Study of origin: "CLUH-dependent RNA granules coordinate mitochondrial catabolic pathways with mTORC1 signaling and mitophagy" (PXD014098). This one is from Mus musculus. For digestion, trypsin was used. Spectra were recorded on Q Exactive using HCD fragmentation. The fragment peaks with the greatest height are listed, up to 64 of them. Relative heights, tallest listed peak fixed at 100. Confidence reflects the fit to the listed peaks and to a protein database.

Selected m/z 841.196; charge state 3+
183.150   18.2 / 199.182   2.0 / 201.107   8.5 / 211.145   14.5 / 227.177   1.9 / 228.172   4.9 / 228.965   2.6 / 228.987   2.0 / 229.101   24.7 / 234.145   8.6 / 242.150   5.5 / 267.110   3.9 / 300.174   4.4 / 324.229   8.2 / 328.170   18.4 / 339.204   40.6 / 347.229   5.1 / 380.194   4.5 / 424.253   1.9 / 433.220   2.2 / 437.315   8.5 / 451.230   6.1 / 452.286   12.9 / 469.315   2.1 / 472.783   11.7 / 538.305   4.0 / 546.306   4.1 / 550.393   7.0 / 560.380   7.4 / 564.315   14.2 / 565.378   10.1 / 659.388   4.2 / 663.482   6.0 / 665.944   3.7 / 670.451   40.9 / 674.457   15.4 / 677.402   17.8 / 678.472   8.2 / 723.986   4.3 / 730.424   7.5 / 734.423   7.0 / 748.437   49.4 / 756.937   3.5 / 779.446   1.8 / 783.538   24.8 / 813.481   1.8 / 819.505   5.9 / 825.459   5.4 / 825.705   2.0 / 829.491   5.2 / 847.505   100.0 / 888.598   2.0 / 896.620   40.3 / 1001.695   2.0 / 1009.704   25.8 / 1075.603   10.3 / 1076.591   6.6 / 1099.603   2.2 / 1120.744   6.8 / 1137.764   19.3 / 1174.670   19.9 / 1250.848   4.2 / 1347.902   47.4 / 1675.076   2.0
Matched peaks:
234.145,y2+ +SK
347.229,y3+ +I
670.451,y6+ +PLL
783.538,y7+ +L
896.620,y8+ +I
1009.704,y9+ +I
1137.764,y10+ +Q
1250.848,y11+ +L
1347.902,y12+ +P
674.457,y12++
723.986,y13++ +V
1675.076,y15+ +PM
267.110,b2+ +EH
380.194,b3+ +L
451.230,b4+ +A
564.315,b5+ +L
677.402,b6+ +L
339.204,b6++
748.437,b7+ +A
847.505,b8+ +V
424.253,b8++
472.783,b9++ +P
1075.603,b10+ +M
538.305,b10++
1174.670,b11+ +V
756.937,b14++ +PLQ
813.481,b15++ +I
1120.744,y10-NH3+
560.380,y10-H2O++
665.944,y12-NH3++
433.220,b4-H2O+
546.306,b5-H2O+
659.388,b6-H2O+
730.424,b7-H2O+
829.491,b8-H2O+
183.150,internal-PL-CO
199.182,internal-LL-CO
201.107,internal-PM-CO
211.145,internal-PL
227.177,internal-LL
229.101,internal-PM
242.150,internal-LQ
324.229,internal-ILP
328.170,internal-VPM
437.315,internal-IILP
452.286,internal-PLQI
Plausible peptides:
1. EHLALLAVPMVPLQIILPLLISK - fairly confident
Intensity explained: 89%
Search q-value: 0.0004
Precursor neutral mass: 2520.566 Da